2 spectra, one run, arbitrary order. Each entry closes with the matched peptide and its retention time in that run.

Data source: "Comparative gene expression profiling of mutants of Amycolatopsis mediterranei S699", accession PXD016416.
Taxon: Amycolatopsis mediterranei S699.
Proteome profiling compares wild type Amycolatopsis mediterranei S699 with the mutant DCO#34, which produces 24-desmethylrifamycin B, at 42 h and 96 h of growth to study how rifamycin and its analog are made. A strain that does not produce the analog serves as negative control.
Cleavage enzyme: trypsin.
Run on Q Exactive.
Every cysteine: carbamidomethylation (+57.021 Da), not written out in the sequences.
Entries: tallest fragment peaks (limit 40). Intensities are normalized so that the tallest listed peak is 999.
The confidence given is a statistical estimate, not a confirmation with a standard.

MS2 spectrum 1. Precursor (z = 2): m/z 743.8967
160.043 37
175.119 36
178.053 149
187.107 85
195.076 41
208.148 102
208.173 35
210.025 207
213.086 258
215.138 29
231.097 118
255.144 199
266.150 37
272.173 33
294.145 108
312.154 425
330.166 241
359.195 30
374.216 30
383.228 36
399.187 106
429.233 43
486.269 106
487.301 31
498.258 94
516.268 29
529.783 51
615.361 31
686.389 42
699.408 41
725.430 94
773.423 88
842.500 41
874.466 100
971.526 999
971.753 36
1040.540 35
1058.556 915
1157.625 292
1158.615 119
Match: ETVVSPTSAQLGAAR
Conf.: 99%
Close rivals: nothing close
Peaks accounted for:
160.043 37 unassigned
175.119 36 y1
178.053 149 unassigned
187.107 85 internal-VS
195.076 41 unassigned
208.148 102 unassigned
208.173 35 unassigned
210.025 207 unassigned
213.086 258 b2-18
215.138 29 unassigned
231.097 118 b2
255.144 199 unassigned
266.150 37 unassigned
272.173 33 unassigned
294.145 108 unassigned
312.154 425 b3-18
330.166 241 b3
359.195 30 unassigned
374.216 30 y4
383.228 36 internal-VVSP
399.187 106 unassigned
429.233 43 b4
486.269 106 y10^2
487.301 31 y5
498.258 94 b5-18
516.268 29 b5
529.783 51 y11^2
615.361 31 y6
686.389 42 y7
699.408 41 unassigned
725.430 94 unassigned
773.423 88 y8
842.500 41 unassigned
874.466 100 y9
971.526 999 y10
971.753 36 unassigned
1040.540 35 y11-18
1058.556 915 y11
1157.625 292 y12
1158.615 119 unassigned
tR = 39.8 min

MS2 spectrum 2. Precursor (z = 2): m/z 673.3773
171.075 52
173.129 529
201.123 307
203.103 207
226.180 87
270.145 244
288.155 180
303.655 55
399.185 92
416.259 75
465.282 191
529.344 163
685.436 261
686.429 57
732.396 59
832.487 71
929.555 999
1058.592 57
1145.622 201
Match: SLSEPFGVLAGLR
Conf.: 99%
Close rivals: nothing close
Peaks accounted for:
171.075 52 unassigned
173.129 529 a2
201.123 307 b2
203.103 207 unassigned
226.180 87 unassigned
270.145 244 b3-18
288.155 180 b3
303.655 55 unassigned
399.185 92 b4-18
416.259 75 y4
465.282 191 y9^2
529.344 163 y5
685.436 261 y7
686.429 57 unassigned
732.396 59 unassigned
832.487 71 y8
929.555 999 y9
1058.592 57 y10
1145.622 201 y11
tR = 64.4 min